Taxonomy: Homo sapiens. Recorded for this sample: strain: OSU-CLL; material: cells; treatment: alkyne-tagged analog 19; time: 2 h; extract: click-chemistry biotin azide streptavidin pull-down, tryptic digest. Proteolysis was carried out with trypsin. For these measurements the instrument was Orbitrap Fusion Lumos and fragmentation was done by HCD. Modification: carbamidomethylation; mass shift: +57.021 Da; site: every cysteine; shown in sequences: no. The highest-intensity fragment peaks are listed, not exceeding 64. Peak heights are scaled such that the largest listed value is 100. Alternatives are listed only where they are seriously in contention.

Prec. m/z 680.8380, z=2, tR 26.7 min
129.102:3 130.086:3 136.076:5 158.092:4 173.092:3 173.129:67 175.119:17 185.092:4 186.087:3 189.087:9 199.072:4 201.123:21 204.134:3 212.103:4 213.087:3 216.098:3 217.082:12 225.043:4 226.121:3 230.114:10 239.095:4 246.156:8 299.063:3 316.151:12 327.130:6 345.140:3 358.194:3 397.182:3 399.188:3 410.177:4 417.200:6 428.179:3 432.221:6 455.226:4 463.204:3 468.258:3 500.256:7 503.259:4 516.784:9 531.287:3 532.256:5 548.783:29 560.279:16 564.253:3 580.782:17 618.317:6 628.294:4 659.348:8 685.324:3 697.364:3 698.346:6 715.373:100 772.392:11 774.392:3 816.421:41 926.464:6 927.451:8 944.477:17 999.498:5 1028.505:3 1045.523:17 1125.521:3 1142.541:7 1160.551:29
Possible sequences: {"SIDTQTPSVQER": 0.99}
PTMs: none | Precursor mass error: -1.2 ppm | Intensity explained: 73% | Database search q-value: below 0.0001 | Protein match: Glucocorticoid-induced transcript 1 protein (GLCCI1, Q86VQ1) | Residues: 345-356
Annotated peaks: 158.09 = y1-NH3, 173.13 = a2, 175.12 = y1, 185.09 = int PS, 189.09 = int DT-CO, 199.07 = int DT-H2O, 201.12 = b2, 212.10 = int TQ-H2O, 217.08 = int DT, 230.11 = int TQ, 316.15 = b3, 327.13 = int DTQ-H2O, 345.14 = int DTQ, 358.19 = y6^2+, 399.19 = b4-H2O, 417.20 = b4, 432.22 = y3, 531.29 = y4, 580.78 = y10^2+, 618.32 = y5, 628.29 = b6-H2O, 697.36 = y6-H2O, 698.35 = y6-NH3, 715.37 = y6, 816.42 = y7, 926.46 = y8-H2O, 927.45 = y8-NH3, 944.48 = y8, 1028.51 = y9-NH3, 1045.52 = y9, 1142.54 = y10-H2O, 1160.55 = y10